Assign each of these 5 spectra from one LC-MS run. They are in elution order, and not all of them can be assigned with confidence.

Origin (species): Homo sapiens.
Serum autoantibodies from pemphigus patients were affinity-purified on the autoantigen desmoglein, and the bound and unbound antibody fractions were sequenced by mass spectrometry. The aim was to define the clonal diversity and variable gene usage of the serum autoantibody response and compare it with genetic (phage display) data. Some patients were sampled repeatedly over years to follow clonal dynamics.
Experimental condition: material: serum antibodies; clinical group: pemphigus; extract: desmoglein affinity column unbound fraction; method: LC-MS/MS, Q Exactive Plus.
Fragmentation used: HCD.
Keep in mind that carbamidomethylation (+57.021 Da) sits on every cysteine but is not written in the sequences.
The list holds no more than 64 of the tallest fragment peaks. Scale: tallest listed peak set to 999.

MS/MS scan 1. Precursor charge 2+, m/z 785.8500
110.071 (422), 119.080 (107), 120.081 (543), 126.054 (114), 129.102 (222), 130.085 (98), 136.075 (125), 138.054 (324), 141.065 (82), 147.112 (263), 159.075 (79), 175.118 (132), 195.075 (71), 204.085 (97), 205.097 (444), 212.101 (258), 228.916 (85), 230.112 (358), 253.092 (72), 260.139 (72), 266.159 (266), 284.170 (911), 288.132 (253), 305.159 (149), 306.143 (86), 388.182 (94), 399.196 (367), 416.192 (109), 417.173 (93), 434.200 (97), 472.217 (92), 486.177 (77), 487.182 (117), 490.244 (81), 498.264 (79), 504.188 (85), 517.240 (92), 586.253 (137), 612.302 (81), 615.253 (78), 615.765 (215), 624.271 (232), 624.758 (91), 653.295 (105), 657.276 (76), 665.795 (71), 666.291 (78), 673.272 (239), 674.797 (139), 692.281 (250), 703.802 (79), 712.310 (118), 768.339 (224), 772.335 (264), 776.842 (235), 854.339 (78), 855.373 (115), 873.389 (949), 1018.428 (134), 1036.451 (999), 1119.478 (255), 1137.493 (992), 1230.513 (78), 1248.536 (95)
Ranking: {"FGTQTYTCNVDHK": "secure, 99%"}
Theoretical neutral mass: 1569.6882 Da | Source protein: Immunoglobulin heavy constant gamma 2 (IGHG2, P01859)
Interpreted peaks: immonium H at 110.071, immonium F at 120.081, y1-H2O at 129.102, y1-NH3 at 130.085, immonium Y at 136.075, GT-H2O internal at 141.065, y1 at 147.112, GT internal at 159.075, b2 at 205.097, TQ-H2O internal at 212.101, TQ internal at 230.112, DH internal at 253.092, y2-H2O at 266.159, y2 at 284.170, b3-H2O at 288.132, b3 at 306.143, GTQT internal at 388.182, y3 at 399.196, b4-H2O at 416.192, b4-NH3 at 417.173, b4 at 434.200, y4 at 498.264, b5-H2O at 517.240, y5 at 612.302, y10-H2O 2+ at 624.271, y10-NH3 2+ at 624.758, y11-H2O 2+ at 674.797, y12 2+ at 712.310, y6 at 772.335, precursor-H2O 2+ at 776.842, y7-H2O at 855.373, y7 at 873.389, y8-H2O at 1018.428, y8 at 1036.451, y9-H2O at 1119.478, y9 at 1137.493, y10-NH3 at 1248.536

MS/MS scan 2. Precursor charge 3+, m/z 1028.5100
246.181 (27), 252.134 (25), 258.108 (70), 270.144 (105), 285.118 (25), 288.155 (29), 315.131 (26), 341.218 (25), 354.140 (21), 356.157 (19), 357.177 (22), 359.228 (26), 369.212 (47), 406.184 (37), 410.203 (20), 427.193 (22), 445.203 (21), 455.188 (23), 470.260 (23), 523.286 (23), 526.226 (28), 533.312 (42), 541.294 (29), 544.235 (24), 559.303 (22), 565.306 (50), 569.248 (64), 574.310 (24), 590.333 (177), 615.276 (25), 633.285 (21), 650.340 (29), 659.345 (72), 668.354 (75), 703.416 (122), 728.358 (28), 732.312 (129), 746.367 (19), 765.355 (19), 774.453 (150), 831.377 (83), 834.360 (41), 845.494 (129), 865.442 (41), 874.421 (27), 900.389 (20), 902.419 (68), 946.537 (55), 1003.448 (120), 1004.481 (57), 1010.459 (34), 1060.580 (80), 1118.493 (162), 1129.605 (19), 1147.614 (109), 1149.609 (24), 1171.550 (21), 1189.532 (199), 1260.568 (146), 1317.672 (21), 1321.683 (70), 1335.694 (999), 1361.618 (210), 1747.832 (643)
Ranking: {"SVDTSKNQFSLKLSSVTAADTAVYYCAR isolated at M+1": "probable, 90%"}
Theoretical neutral mass: 3081.5077 Da
Interpreted peaks: AAD internal at 258.108, LSS-H2O internal at 270.144, LSS internal at 288.155, y3 at 406.184, y4 at 569.248, b12-H2O 2+ at 659.345, b12 2+ at 668.354, y5 at 732.312, y14-H2O 2+ at 765.355, y6 at 831.377, y16 2+ at 874.421, y7 at 902.419, y9 at 1118.493, y10 at 1189.532, y11 at 1260.568, b12-H2O at 1317.672, b12 at 1335.694, y12 at 1361.618, y16 at 1747.832

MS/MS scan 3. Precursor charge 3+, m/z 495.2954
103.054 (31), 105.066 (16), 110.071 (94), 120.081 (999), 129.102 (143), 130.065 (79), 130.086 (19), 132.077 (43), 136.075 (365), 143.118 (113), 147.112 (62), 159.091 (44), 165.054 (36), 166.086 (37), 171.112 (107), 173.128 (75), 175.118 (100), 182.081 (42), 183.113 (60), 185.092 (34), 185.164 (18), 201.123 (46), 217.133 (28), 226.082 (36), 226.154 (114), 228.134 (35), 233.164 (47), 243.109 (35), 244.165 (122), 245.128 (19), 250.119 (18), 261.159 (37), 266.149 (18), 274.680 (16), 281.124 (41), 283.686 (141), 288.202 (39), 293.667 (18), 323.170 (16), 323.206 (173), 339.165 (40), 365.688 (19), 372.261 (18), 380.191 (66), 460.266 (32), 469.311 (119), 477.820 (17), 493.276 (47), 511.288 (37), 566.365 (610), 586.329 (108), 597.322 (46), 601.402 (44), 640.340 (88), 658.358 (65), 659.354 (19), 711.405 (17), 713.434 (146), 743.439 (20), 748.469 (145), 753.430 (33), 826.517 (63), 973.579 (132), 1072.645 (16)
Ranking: {"VAGPSVFLFPPKPK": "secure, 99%"}
Theoretical neutral mass: 1482.8599 Da | Source protein: Immunoglobulin heavy constant gamma 2 (IGHG2, P01859)
Interpreted peaks: immonium F at 120.081, y1-H2O at 129.102, y1-NH3 at 130.086, a2 at 143.118, y1 at 147.112, b2 at 171.112, PS internal at 185.092, FP-CO internal at 217.133, y2-H2O at 226.154, b3 at 228.134, FL-CO internal at 233.164, y2 at 244.165, FP internal at 245.128, FL internal at 261.159, y5 2+ at 283.686, PPK internal at 323.206, y3 at 372.261, y4 at 469.311, b6-H2O at 493.276, b6 at 511.288, y5 at 566.365, b7-H2O at 640.340, b7 at 658.358, y6 at 713.434, b8-H2O at 753.430, y7 at 826.517, y8 at 973.579, y9 at 1072.645

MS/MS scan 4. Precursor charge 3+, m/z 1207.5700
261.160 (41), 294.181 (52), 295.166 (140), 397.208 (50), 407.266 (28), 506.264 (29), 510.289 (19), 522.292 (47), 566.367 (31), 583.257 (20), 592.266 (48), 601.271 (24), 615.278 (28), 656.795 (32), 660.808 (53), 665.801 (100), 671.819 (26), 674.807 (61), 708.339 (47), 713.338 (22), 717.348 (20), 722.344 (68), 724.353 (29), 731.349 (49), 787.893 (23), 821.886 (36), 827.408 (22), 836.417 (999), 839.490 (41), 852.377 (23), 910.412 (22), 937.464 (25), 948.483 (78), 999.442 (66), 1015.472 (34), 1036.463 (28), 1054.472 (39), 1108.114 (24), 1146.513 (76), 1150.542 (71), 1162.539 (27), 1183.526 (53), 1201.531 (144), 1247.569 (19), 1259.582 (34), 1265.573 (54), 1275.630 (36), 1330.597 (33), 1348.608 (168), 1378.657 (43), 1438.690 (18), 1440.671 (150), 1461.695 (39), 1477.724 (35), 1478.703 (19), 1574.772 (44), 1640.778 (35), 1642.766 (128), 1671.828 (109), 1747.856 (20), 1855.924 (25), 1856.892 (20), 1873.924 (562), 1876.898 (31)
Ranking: {"AVEWESNGQPENNYKTTPPVLDSDGSFFLYSK isolated at M+1": "favoured, 75%", "AVEWESN[Deamidated]GQPENNYKTTPPVLDSDGSFFLYSK": "outside chance, 10%", "something else": "outside chance, 15%"}
Interpreted peaks, assuming the first: FL internal at 261.160, PPV internal at 294.181, y3 at 397.208, PPVL internal at 407.266, y4 at 510.289, PPVLD internal at 522.292, b5 at 615.278, y14 2+ at 787.893, y15-H2O 2+ at 827.408, y15 2+ at 836.417, y17 2+ at 937.464, y8 at 948.483, y10 at 1150.542, y11-H2O at 1247.569, y11 at 1265.573, y12 at 1378.657, y13 at 1477.724, y14 at 1574.772, y15 at 1671.828, y17-H2O at 1855.924, y17-NH3 at 1856.892, y17 at 1873.924

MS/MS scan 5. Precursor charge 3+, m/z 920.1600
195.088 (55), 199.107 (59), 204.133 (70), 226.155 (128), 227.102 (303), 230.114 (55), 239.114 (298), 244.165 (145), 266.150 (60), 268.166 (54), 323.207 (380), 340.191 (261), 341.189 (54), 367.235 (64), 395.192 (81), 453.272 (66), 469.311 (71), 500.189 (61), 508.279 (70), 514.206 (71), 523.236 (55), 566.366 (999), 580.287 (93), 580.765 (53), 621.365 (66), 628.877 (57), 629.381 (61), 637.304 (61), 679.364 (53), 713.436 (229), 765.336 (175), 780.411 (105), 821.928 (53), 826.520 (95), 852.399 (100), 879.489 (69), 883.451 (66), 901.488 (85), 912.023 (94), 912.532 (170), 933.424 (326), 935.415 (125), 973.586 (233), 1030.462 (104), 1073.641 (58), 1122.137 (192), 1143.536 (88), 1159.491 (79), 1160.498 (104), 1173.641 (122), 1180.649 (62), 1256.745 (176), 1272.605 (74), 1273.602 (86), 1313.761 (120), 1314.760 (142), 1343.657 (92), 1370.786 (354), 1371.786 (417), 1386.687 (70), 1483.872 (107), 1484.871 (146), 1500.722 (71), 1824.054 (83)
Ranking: {"PPCPRCPAPELLGGPSVFLFPPKPK": "probable, 90%"}
Theoretical neutral mass: 2757.4499 Da | Source protein: Immunoglobulin heavy constant gamma 3 (IGHG3, P01860)
Interpreted peaks: y2-H2O at 226.155, y2 at 244.165, PAP internal at 266.150, PPK internal at 323.207, PAPE internal at 395.192, PELL internal at 453.272, y4 at 469.311, PAPEL internal at 508.279, y5 at 566.366, PAPELL internal at 621.365, y11 2+ at 628.877, y11 2+ iso1 at 629.381, y6 at 713.436, y7 at 826.520, y17 2+ at 912.023, y17 2+ iso1 at 912.532, y8 at 973.586, y11 at 1256.745, y12 at 1313.761, y12 iso1 at 1314.760, y13 at 1370.786, y13 iso1 at 1371.786, y14 at 1483.872, y14 iso1 at 1484.871